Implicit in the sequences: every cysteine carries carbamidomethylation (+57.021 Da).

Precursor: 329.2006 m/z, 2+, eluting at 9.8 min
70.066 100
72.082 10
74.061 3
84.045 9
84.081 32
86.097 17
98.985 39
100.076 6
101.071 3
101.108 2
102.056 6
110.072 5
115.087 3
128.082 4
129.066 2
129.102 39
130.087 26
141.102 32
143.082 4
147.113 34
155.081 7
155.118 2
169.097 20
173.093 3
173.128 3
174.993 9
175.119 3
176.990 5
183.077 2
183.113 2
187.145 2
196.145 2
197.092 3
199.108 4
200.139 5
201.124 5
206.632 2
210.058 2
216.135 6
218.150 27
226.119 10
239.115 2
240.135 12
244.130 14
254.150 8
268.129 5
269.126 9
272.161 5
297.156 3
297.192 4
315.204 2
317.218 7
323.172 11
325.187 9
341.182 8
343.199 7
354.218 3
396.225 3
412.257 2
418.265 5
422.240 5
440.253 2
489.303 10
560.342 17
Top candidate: TAVAPAK - 0.95
Precursor mass error: +1.4 ppm; Order not shown by the fragments: T1-A2
Peak assignments:
y1: 147.113
y2: 218.150
y3: 315.204
b2: 173.093
b3: 272.161
b4: 343.199
b5: 440.253
y1-H2O: 129.102
y1-NH3: 130.087
y2-H2O: 200.139
y2-NH3: 201.124
y3-H2O: 297.192
b2-H2O: 155.081
b3-H2O: 254.150
b4-H2O: 325.187
b5-H2O: 422.240
a1: 74.061
a5: 412.257
internal-APA: 240.135
imm(P): 70.066
imm(V): 72.082
imm(K-NH3): 84.081
imm(K): 101.108

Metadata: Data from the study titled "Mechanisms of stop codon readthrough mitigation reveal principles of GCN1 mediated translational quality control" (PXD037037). Species in the dataset: Caenorhabditis elegans and Homo sapiens. Digested with trypsin. Data were collected with HCD fragmentation on Q Exactive HF.